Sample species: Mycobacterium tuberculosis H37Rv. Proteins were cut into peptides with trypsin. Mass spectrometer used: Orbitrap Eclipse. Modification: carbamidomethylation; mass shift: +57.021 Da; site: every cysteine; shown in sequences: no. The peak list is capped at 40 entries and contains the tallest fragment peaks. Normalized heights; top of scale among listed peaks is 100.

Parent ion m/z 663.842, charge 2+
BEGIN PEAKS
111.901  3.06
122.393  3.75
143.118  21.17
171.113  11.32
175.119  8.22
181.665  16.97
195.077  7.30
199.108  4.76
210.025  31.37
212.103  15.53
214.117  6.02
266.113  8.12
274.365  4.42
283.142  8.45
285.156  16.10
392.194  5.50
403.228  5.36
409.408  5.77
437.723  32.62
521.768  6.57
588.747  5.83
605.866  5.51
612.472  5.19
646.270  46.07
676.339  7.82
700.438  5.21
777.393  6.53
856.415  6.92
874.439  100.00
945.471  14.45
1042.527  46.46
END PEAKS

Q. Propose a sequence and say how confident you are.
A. {"AVNPAPTANSTQR": "secure, 99%"}

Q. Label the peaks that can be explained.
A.
- a2, 143.12
- b2, 171.11
- y1, 175.12
- int PT, 199.11
- int NP, 212.10
- int VN, 214.12
- int NPA, 283.14
- b3, 285.16
- y8++, 437.72
- y10++, 521.77
- y6, 676.34
- y7, 777.39
- y8, 874.44
- y9, 945.47
- y10, 1042.53

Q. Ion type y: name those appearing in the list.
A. y1, y6, y7, y8, y9 and y10.

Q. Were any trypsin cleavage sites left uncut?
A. None present.